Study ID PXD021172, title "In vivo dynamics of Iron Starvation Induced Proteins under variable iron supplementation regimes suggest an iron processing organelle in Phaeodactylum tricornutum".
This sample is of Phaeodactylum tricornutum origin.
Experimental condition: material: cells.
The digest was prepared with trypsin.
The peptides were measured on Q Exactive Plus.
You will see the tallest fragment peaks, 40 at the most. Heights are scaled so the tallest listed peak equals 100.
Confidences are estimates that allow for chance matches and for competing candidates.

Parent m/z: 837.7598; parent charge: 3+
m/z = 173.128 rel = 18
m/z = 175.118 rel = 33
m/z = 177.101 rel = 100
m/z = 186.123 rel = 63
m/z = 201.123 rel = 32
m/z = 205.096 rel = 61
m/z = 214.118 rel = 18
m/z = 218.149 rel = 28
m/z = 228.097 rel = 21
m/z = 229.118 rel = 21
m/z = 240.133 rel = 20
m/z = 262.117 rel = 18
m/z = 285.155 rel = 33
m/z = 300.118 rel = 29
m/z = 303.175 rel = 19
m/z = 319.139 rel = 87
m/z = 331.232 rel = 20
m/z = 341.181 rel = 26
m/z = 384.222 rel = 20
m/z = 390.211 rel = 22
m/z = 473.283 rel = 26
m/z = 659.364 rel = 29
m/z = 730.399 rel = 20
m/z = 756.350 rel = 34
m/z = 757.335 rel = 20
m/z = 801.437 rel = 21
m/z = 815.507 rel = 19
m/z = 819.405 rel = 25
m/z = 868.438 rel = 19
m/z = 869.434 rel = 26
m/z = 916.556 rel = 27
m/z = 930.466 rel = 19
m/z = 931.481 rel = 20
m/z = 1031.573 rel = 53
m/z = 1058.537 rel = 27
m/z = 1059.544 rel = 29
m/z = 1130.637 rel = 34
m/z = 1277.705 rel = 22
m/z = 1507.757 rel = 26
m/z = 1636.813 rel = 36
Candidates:
1) GFNVGTSLVEDDFVDTAKE[Carbamidomethyl]VLAK: 55%
2) GFNVGTSLVEDDFVDTAK[Carbamidomethyl]EVLAK: 15%
Positional isomers that this scan does not fully resolve.
Measured neutral mass: 2510.258 Da
Ions assigned (best match): {"y(2)": 218.149, "y(3)": 331.232, "y(9)": 1031.573, "y(10)": 1130.637, "y(11)": 1277.705, "y(13)": 1507.757, "y(14)": 1636.813, "y(15)²⁺": 868.438, "b(2)": 205.096, "b(3)": 319.139, "y(2)-NH3": 201.123, "a(2)": 177.101, "int. NV-CO": 186.123, "int. NV": 214.118, "int. VE": 229.118, "int. FN": 262.117}